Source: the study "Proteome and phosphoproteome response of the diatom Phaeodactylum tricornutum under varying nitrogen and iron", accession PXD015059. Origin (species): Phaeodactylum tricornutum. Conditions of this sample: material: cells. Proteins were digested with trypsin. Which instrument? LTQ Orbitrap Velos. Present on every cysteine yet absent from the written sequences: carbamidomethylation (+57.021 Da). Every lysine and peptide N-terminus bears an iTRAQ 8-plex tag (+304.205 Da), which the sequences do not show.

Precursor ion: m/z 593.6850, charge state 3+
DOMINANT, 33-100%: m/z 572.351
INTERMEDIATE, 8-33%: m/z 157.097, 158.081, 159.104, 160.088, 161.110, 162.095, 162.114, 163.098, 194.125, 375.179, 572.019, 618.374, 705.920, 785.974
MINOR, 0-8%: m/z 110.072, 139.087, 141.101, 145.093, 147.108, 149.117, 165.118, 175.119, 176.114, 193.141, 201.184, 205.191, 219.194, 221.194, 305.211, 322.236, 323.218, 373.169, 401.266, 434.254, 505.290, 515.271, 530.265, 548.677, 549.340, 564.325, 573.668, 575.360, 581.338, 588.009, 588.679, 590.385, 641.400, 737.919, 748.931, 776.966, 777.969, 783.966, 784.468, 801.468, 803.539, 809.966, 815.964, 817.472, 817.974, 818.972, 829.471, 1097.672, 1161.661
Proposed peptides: {"EALPNM(+15.99)PVKR": "90%"}
Theoretical neutral mass: 1778.0334 Da
Error: -0.1 ppm
Cleavages seen: 6 of 9
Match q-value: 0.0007
Organism: Phaeodactylum tricornutum
Stretches of unproven order: P4-N5, P7-K9
Marked peaks:
m/z 175.119: y1
m/z 803.539: y4
m/z 1161.661: y7
m/z 581.338: y7++
m/z 434.254: b1
m/z 505.290: b2
m/z 618.374: b3
m/z 829.471: b5
m/z 1097.672: y7-CH4SO
m/z 549.340: y7-CH4SO++
m/z 590.385: a3
m/z 572.351: precursor-CH4SO+++
m/z 588.009: precursor-NH3+++
m/z 305.211: intact tag